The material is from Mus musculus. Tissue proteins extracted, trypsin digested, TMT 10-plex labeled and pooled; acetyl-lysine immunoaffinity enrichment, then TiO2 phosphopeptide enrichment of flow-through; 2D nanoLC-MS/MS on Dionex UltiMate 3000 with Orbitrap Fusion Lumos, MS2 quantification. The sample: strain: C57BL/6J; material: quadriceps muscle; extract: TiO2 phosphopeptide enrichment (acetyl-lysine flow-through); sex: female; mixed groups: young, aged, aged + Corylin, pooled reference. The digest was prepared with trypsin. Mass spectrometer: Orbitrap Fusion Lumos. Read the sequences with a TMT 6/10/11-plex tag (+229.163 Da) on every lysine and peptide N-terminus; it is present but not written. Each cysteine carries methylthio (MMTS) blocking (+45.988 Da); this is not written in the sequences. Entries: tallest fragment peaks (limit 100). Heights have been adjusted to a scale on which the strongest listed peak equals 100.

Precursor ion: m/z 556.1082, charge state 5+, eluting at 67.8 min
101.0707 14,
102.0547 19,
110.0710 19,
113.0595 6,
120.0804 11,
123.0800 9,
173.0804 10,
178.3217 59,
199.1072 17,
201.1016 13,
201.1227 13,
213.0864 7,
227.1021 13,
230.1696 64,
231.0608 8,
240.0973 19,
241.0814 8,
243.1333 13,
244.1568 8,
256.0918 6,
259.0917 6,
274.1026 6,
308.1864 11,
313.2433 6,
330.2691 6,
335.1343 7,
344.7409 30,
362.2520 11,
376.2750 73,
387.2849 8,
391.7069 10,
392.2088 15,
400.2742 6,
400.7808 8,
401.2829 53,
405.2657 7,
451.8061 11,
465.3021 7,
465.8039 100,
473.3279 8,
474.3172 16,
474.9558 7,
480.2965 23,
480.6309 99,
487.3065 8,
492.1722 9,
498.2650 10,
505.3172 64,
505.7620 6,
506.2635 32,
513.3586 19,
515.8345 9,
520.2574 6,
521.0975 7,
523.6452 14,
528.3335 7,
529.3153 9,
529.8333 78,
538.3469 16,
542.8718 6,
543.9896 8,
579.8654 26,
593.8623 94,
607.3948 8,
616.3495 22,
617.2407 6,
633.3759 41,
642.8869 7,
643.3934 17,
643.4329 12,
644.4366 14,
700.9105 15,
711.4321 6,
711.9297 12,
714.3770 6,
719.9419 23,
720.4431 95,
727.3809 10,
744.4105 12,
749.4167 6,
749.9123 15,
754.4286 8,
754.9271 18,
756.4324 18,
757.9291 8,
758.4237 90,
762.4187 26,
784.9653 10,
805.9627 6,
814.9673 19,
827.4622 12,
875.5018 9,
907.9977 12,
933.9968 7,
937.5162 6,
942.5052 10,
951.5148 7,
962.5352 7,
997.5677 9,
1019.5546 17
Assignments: Imm-Q = 101.0707, Imm-E = 102.0547, SL internal = 201.1227, intact tag = 230.1696, DD internal = 231.0608, LE internal = 243.1333, y2-H2O^2+ = 244.1568, EGS-H2O internal = 256.0918, EGS internal = 274.1026, y3-H2O^2+ = 308.1864, b2^2+ = 344.7409, y1 = 376.2750, b3^2+ = 401.2829, b4^2+ = 465.8039, y2-H2O = 487.3065, y2 = 505.3172, b5^2+ = 529.8333, b6^2+ = 593.8623, y3-NH3 = 616.3495, y3 = 633.3759, b7^2+ = 643.3934, b8^2+ = 700.9105, y4-H2O = 744.4105, b9-H2O^2+ = 749.4167, b9-NH3^2+ = 749.9123, b9^2+ = 758.4237, y4 = 762.4187, b10-H2O^2+ = 805.9627, b10^2+ = 814.9673, y5 = 875.5018, b12^2+ = 907.9977, b13-H2O^2+ = 942.5052, b13^2+ = 951.5148, y6 = 962.5352, y7 = 1019.5546
Best match: TKLEQQVDDLEGSLEQEK, near certain, 99%
Error: -2.3 ppm
Share of listed intensity explained: 52%
Bonds covered: 16 of 17
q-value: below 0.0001